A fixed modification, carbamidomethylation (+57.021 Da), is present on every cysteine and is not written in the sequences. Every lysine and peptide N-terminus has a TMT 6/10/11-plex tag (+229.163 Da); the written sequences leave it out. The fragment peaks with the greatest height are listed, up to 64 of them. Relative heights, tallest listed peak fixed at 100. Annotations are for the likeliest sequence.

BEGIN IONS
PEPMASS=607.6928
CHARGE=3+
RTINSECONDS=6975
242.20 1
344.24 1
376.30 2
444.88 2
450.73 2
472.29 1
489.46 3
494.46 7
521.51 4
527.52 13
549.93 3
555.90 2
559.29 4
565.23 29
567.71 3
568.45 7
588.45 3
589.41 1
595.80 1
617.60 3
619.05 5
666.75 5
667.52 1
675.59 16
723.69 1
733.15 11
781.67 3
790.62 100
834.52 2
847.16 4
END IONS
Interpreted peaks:
489.46: y2 +LK
588.45: y3 +V
494.46: b7(2+)
567.71: b8(2+) +F
617.60: b9(2+) +V
666.75: b10(2+) +V
589.41: y3 isotope
First choice: RTAAENDFVVLK (prob. 90%)
Mods: only the fixed ones; Formula: C76[13C]8H139N19[15N]2O23; Calculated monoisotopic mass: 1820.0562 Da; Precursor error: +0.2 ppm; Bond coverage: 4 of 11; Measured neutral mass: 1820.057 Da; Order taken from the database: R1-D7, L11-K12

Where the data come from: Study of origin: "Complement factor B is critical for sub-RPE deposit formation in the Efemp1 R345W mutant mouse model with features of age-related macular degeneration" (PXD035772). The biological source of the sample is Mus musculus. The protein sample was treated with trypsin for digestion. Recorded with CID fragmentation (instrument: Orbitrap Fusion Lumos). MS2 resolution: low (0.5 m/z tolerance).